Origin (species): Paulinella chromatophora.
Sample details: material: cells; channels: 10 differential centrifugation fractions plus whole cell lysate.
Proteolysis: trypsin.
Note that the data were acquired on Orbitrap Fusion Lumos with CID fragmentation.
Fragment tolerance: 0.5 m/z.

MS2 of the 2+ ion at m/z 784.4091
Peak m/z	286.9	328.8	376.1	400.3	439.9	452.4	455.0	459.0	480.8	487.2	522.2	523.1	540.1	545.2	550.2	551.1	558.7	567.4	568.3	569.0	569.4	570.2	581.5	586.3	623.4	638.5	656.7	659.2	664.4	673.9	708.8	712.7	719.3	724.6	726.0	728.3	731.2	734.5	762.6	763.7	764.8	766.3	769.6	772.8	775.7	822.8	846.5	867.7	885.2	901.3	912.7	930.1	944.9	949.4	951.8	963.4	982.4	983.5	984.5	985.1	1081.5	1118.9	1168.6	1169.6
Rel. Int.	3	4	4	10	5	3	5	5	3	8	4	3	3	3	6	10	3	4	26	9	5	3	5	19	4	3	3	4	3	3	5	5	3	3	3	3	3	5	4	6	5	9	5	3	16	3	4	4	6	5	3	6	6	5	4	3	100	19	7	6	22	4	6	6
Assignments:
982.4,y8
568.3,b6-H2O
1081.5,y9
983.5,y8 M+1
586.3,b6
775.7,precursor-H2O²⁺
400.3,b4
569.0,b6-NH3
487.2,b5
1168.6,y10
1169.6,y10 M+1
522.2,y4
Interpretation: DGNLSVPSLYSIFR (40%); or DGNLSVPSLYSLFR (40%)
Mass alone cannot separate the I and L versions.